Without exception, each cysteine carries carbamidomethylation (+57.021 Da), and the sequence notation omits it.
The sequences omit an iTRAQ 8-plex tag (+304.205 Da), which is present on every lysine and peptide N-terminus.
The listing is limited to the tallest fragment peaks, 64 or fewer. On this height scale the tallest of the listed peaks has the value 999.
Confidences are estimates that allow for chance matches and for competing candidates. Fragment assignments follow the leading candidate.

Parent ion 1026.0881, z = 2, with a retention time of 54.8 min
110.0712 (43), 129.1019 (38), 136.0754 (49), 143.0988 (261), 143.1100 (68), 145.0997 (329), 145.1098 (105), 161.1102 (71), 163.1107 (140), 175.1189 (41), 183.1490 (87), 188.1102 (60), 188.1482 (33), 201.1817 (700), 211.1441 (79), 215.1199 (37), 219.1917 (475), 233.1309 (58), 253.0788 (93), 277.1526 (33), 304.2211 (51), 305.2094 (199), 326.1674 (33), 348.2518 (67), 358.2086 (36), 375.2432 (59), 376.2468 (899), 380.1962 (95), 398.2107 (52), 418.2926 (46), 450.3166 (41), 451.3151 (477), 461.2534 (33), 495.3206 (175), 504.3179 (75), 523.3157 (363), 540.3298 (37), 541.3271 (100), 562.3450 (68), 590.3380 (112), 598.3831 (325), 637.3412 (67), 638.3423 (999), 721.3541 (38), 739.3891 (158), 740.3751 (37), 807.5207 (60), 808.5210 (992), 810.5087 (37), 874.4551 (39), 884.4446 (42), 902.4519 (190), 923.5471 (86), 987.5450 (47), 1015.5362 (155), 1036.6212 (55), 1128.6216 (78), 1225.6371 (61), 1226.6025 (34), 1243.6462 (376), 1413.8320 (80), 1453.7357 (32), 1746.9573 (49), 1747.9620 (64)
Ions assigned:
451.3151 → y1 +K
598.3831 → y2 +F
808.5210 → y4 +PI
923.5471 → y5 +D
1036.6212 → y6 +L
1413.8320 → y9 +TYI
376.2468 → b1 +A
523.3157 → b2 +F
638.3423 → b3 +N[+0.9840]
739.3891 → b4 +T
902.4519 → b5 +Y
1015.5362 → b6 +I
1128.6216 → b7 +L
1243.6462 → b8 +D
884.4446 → b5-H2O
1225.6371 → b8-H2O
348.2518 → a1
495.3206 → a2
874.4551 → a5
987.5450 → a6
183.1490 → internal PI-CO
211.1441 → internal PI
277.1526 → internal YI
326.1674 → internal LDP
358.2086 → internal PIF
136.0754 → Imm-Y
305.2094 → intact tag
Matches:
  AFN[+0.9840]TYILDPIFK, confident, 99%
Modified residues: deamidation on N3
Elemental formula: C85[13C]14H151N19[15N]2O25
Mass error: +0.8 ppm
Backbone bonds with an ion: 10 of 11
Neutral mass: 2050.162 Da

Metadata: The specimen is from Penaeus vannamei. Sample details: material: hepatopancreas; treatment: white spot syndrome virus infection; time: 12 h post infection. The protease used was trypsin. Data acquired on Q Exactive HF.